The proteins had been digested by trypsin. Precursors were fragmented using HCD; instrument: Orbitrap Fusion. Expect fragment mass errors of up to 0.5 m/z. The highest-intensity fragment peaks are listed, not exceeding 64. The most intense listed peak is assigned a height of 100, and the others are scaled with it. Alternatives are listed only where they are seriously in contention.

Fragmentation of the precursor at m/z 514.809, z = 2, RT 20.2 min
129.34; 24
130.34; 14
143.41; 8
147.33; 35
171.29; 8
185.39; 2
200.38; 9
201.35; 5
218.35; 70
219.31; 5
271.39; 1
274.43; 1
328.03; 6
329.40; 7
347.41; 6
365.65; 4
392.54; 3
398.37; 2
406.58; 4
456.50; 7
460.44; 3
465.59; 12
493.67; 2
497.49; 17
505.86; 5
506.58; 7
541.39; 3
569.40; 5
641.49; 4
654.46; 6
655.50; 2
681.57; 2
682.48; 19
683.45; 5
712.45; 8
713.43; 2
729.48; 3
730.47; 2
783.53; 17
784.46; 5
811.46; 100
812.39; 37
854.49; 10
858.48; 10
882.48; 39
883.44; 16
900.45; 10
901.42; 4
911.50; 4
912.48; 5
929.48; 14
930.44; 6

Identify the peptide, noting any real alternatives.
1. VAERLLEAK, confident, 99%

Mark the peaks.
147.33 y1, 218.35 y2, 347.41 y3, 460.44 y4, 729.48 y6, 858.48 y7, 929.48 y8, 465.59 y8 2+, 171.29 b2, 569.40 b5, 682.48 b6, 811.46 b7, 882.48 b8, 129.34 y1-H2O, 200.38 y2-H2O, 712.45 y6-NH3, 911.50 y8-H2O, 912.48 y8-NH3, 541.39 a5, 654.46 a6, 783.53 a7, 854.49 a8, 505.86 precursor-H2O 2+, 683.45 b6 isotope, 713.43 y6-NH3 isotope, 730.47 y6 isotope, 812.39 b7 isotope, 883.44 b8 isotope, 930.44 y8 isotope

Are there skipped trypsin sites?
The sequence shows 1: after R4.

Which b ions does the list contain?
b2, b5, b6, b7 and b8.

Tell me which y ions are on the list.
y1, y2, y3, y4, y6, y7 and y8.